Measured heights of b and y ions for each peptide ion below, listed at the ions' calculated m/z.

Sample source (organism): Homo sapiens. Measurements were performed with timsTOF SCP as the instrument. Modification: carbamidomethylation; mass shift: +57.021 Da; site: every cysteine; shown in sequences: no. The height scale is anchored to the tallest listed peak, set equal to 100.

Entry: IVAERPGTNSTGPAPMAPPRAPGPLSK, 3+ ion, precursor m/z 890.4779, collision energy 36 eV
510.303 = 100 y10²⁺
598.356 = 36 y6
640.833 = 82 b13²⁺
659.869 = 37 y13²⁺
676.352 = 51 b14²⁺
724.878 = 57 b15²⁺
922.547 = 26 y9
938.505 = 18 b9
1019.600 = 28 y10
1183.607 = 27 b12
1229.137 = 54 y25²⁺

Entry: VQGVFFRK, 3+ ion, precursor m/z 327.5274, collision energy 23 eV
285.156 = 52 b3
450.282 = 87 y3
597.351 = 100 y4
696.419 = 54 y5
753.441 = 83 y6

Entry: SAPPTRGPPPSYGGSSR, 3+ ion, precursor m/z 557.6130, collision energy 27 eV
405.691 = 74 y8²⁺
431.233 = 45 b9²⁺
463.226 = 47 y5
531.254 = 40 y11²⁺
626.289 = 68 y6
708.355 = 100 y14²⁺
713.321 = 41 y7
756.881 = 59 y15²⁺
810.374 = 44 y8

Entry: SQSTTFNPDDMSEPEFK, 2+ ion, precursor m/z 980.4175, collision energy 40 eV
294.181 = 28 y2
303.130 = 35 b3
404.178 = 18 b4
505.225 = 36 b5
520.277 = 100 y4
649.319 = 31 y5
652.294 = 17 b6
736.351 = 14 y6
766.337 = 43 b7
867.392 = 8 y7
982.419 = 32 y8
1093.443 = 27 b10
1097.446 = 22 y9
1194.498 = 31 y10
1308.541 = 31 y11
1455.610 = 16 y12

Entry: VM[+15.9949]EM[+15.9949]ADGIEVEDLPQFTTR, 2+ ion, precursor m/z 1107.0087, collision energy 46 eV
247.111 = 63 b2
523.189 = 11 b4
524.283 = 68 y4
709.253 = 66 b6
749.394 = 100 y6
977.505 = 10 y8
1106.548 = 84 y9
1107.470 = 61 b10

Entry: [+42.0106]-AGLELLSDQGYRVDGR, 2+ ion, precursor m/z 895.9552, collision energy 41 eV
232.140 = 64 y2
284.160 = 67 b3
413.203 = 48 b4
446.236 = 76 y4
526.287 = 100 b5
639.371 = 33 b6
1026.510 = 47 b10
1345.675 = 34 b12

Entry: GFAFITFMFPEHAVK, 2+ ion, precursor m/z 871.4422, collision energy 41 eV
276.134 = 82 b3
317.218 = 14 y3
423.203 = 34 b4
454.277 = 38 y4
536.287 = 34 b5
637.334 = 51 b6
680.373 = 46 y6
784.403 = 67 b7
827.441 = 100 y7
915.443 = 43 b8
958.482 = 52 y8
1105.550 = 28 y9
1206.598 = 47 y10
1319.682 = 68 y11

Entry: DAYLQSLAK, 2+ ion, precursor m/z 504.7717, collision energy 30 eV
218.150 = 47 y2
331.234 = 32 y3
350.135 = 55 b3
418.266 = 57 y4
546.325 = 100 y5
659.409 = 74 y6
822.472 = 40 y7

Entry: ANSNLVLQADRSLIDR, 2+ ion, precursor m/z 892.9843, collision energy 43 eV
403.230 = 62 y3
500.246 = 100 b5
603.346 = 82 y5
759.447 = 89 y6
1026.521 = 94 b10
1182.623 = 31 b11

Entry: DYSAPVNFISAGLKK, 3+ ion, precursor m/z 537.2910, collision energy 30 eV
275.208 = 54 y2
279.098 = 45 b2
366.130 = 44 b3
437.167 = 36 b4
445.313 = 42 y4
538.827 = 42 y10²⁺
587.353 = 100 y11²⁺
603.382 = 52 y6
622.872 = 41 y12²⁺
666.388 = 58 y13²⁺
716.466 = 36 y7
894.399 = 20 b8
977.578 = 33 y9
1173.699 = 15 y11